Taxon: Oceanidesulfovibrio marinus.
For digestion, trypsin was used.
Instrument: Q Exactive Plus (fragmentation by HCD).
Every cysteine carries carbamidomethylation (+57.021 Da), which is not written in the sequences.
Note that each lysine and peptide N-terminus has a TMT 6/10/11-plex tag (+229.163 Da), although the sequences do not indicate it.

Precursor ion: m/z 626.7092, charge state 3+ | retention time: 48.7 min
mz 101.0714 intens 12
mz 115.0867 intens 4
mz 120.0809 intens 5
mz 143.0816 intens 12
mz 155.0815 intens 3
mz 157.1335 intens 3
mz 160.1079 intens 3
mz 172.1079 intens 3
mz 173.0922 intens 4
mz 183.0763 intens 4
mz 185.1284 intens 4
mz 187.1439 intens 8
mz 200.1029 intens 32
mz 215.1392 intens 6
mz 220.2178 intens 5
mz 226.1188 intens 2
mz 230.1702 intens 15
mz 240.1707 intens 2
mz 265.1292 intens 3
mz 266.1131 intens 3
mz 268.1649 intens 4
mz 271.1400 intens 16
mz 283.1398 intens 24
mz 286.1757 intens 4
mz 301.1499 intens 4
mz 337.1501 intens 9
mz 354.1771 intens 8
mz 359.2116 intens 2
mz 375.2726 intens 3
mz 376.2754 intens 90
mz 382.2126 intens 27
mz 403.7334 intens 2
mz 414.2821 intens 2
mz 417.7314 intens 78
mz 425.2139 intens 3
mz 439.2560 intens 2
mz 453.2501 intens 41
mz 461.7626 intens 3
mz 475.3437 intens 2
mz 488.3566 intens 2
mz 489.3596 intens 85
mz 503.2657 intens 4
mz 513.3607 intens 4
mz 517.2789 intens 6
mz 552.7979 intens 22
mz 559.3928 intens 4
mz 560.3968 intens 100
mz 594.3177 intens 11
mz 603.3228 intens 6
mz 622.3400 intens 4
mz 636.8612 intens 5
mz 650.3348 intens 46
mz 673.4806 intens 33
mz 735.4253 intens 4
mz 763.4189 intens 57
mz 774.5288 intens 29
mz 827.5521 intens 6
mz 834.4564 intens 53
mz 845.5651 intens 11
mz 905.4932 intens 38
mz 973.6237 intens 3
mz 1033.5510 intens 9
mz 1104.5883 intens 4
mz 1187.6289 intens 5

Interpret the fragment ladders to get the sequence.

The precursor is at m/z 626.7092, its charge is 3+, and its neutral mass is 1877.106 Da.

y series, read from the C-terminus, beginning at water plus a proton (19.018):
y1 376.2754: +357.2576 = K(+229.16)
y2 489.3596: +113.0842 = L/I
y3 560.3968: +71.0372 = A
y4 673.4806: +113.0838 = L/I
y5 774.5288: +101.0482 = T
y6 845.5651: +71.0363 = A
y7 973.6237: +128.0586 = Q
Intact peptide (MH+) less the final y ion: 904.49 = an unassigned stretch

b ladder (N-terminus first), start = proton (1.007):
b1 359.2116: +358.2043 = E with the terminal +229.16
b3 503.2657: +144.0541 = a gap that may be G + S (this step gives no order)
b4 650.3348: +147.0691 = F
b5 763.4189: +113.0841 = L/I
b6 834.4564: +71.0375 = A
b7 905.4932: +71.0368 = A
b8 1033.5510: +128.0578 = Q
b9 1104.5883: +71.0373 = A

Result: E[gap 144.0541]FLAAQATLALK, incomplete where a mass is shown. Any L could be I.

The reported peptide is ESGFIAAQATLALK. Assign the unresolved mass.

144.0541 Da is SG, whose residues add up to 144.053.
Its calculated mass is 1877.103 Da, and the precursor gives 1877.106.

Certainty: 99%
Explained peaks: y1 376.2754; y2 489.3596; y3 560.3968; y4 673.4806; y5 774.5288; y6 845.5651; y7 973.6237; b1 359.2116; b3 503.2657; b4 650.3348; b5 763.4189; b6 834.4564; b7 905.4932; b8 1033.5510; b9 1104.5883; y6-H2O 827.5521; y6-H2O^2 414.2821; b10-H2O 1187.6289; a4 622.3400; a5 735.4253; int(AA-CO) 115.0867; int(AA) 143.0816; int(AT-H2O) 155.0815; int(IA-CO) 157.1335; int(AQ-CO) 172.1079; int(AT) 173.0922; int(IA) 185.1284; int(TL-CO) 187.1439; int(AQ) 200.1029; int(TL) 215.1392; int(ATL-H2O) 268.1649; int(AAQ) 271.1400; int(QAT-H2O) 283.1398; int(ATL) 286.1757; int(QAT) 301.1499; Q immonium 101.0714; F immonium 120.0809; cleaved tag 230.1702